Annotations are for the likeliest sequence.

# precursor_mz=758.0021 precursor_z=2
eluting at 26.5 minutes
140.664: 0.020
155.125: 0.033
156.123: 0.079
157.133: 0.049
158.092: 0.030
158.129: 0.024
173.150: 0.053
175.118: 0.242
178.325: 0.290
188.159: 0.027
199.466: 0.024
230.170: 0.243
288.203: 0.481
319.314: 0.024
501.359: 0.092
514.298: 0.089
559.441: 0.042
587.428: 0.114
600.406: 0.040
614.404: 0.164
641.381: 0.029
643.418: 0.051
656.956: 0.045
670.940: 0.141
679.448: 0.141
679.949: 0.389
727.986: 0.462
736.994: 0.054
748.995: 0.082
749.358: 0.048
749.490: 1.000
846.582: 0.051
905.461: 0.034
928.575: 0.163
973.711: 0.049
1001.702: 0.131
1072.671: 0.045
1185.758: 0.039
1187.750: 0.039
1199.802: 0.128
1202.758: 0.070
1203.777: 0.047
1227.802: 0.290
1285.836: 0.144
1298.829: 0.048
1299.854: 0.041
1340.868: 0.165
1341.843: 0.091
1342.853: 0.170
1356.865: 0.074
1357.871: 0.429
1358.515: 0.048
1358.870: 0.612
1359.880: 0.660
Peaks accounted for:
175.118,y1 +R
288.203,y2 +L
514.298,y4 +PE
928.575,y6 +GK[+229.1629]
587.428,b1 +[+229.1629]-K[+229.1629]
1001.702,b3 +GK[+229.1629]
1227.802,b5 +PE
614.404,b5++
670.940,b6++ +L
158.092,y1-NH3
973.711,a3
1199.802,a5
748.995,precursor-H2O++
749.490,precursor-NH3++
641.381,int. GK[+229.1629]PE
230.170,cleaved tag
Match: [+229.1629]-K[+229.1629]GK[+229.1629]PELR
Match probability: 75%
Also possible: anything else, 25%
Measured neutral mass: 1513.990 Da

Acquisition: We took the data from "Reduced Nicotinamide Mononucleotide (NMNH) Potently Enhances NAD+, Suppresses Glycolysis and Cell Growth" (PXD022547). The sample derives from Homo sapiens. Sample details: material: cultured cells. The protease here was trypsin. Recorded with HCD fragmentation (instrument: Orbitrap Fusion Lumos).